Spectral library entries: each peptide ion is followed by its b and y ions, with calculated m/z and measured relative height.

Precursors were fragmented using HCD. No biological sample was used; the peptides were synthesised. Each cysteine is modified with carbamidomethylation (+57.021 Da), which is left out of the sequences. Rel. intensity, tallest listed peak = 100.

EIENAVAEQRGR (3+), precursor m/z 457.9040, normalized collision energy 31
[815.448, 15] y7
[716.380, 3] y6
[645.343, 1] y5
[621.831, 5] y11^2+
[565.289, 100] y10^2+
[516.300, 2] y4
[500.768, 71] y9^2+
[443.746, 47] y8^2+
[408.228, 41] y7^2+
[358.694, 45] y6^2+
[323.175, 5] y5^2+
[258.654, 12] y4^2+
[243.134, 10] b2
[232.140, 3] y2
[175.119, 15] y1

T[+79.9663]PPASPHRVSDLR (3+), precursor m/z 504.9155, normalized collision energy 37
[666.363, 7] y12^2+
[617.836, 68] y11^2+
[589.330, 3] y5
[569.310, 20] y10^2+
[533.791, 6] y9^2+
[490.275, 5] y8^2+
[288.203, 100] y2
[175.119, 11] y1

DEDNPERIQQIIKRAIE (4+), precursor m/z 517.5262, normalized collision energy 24
[651.357, 5] y16^3+
[608.343, 100] y15^3+
[570.000, 14] y14^3+
[531.986, 23] y13^3+
[499.635, 1] y12^3+
[474.147, 1] b4
[360.104, 2] b3
[245.077, 15] b2
[148.060, 2] y1

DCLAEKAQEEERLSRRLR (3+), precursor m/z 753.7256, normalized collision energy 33
[1043.029, 6] b17^2+
[992.556, 15] y16^2+
[986.487, 6] b16^2+
[936.014, 52] y15^2+
[908.436, 5] b15^2+
[900.495, 34] y14^2+
[835.974, 38] y13^2+
[788.361, 8] b7
[771.927, 37] y12^2+
[736.408, 17] y11^2+
[672.379, 8] y10^2+
[607.857, 10] y9^2+
[543.336, 17] y8^2+
[478.815, 13] y7^2+
[460.186, 17] b4
[400.764, 5] y6^2+
[389.149, 40] b3
[288.203, 9] y2
[276.065, 100] b2
[175.119, 43] y1

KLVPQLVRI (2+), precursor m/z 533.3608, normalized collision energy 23
[937.619, 18] y8
[824.535, 24] y7
[725.467, 100] y6
[628.414, 2] y5
[500.355, 1] y4
[467.813, 5] b8^2+
[412.771, 12] y7^2+
[387.271, 2] y3
[363.237, 9] y6^2+
[341.255, 67] b3
[288.203, 2] y2
[242.186, 12] b2

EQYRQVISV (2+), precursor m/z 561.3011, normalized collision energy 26
[1004.516, 10] b8
[917.484, 85] b7
[864.494, 13] y7
[804.400, 59] b6
[705.331, 10] b5
[701.430, 4] y6
[577.273, 3] b4
[502.762, 8] b8^2+
[459.246, 8] b7^2+
[402.704, 27] b6^2+
[353.169, 6] b5^2+
[318.202, 9] y3
[258.108, 6] b2
[205.118, 100] y2
[118.086, 11] y1

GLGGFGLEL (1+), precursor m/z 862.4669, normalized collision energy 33
[731.372, 29] b8
[692.361, 14] y7
[602.330, 39] b7
[578.318, 17] y5
[489.246, 74] b6
[432.224, 100] b5
[431.250, 14] y4
[374.229, 9] y3
[285.156, 51] b4
[261.145, 35] y2
[228.134, 32] b3
[171.113, 59] b2
[132.102, 4] y1

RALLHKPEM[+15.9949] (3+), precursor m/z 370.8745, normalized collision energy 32
[719.468, 18] b6
[657.302, 6] y5
[591.373, 39] b5
[520.244, 14] y4
[473.285, 4] b8^2+
[454.314, 76] b4
[408.764, 7] b7^2+
[392.149, 28] y3
[360.237, 22] b6^2+
[341.230, 100] b3
[329.155, 14] y5^2+
[296.190, 9] b5^2+
[295.096, 4] y2
[228.146, 38] b2
[166.053, 27] y1

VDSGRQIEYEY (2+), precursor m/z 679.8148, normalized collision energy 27
[1259.554, 7] y10
[1177.548, 42] b10
[1144.527, 12] y9
[1057.495, 3] y8
[1048.506, 63] b9
[885.442, 100] b8
[756.400, 30] b7
[643.316, 8] b6
[603.230, 1] y4
[589.278, 9] b10^2+
[524.757, 13] b9^2+
[515.257, 4] b5
[474.187, 9] y3
[443.225, 17] b8^2+
[378.704, 2] b7^2+
[311.124, 11] y2
[302.135, 1] b3
[215.103, 16] b2
[182.081, 43] y1

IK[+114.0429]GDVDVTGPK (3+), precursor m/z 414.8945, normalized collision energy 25
[887.447, 4] y9
[841.441, 7] b7
[742.373, 59] b6
[715.398, 5] y7
[627.346, 24] b5
[616.330, 62] y6
[565.296, 6] y10^2+
[528.278, 36] b4
[501.303, 44] y5
[471.748, 3] b8^2+
[413.251, 2] b3
[402.235, 100] y4
[371.690, 8] b6^2+
[358.203, 3] y7^2+
[356.229, 11] b2
[314.177, 1] b5^2+
[308.669, 1] y6^2+
[301.187, 37] y3
[264.642, 5] b4^2+
[251.155, 5] y5^2+
[244.166, 15] y2
[201.621, 4] y4^2+
[147.113, 2] y1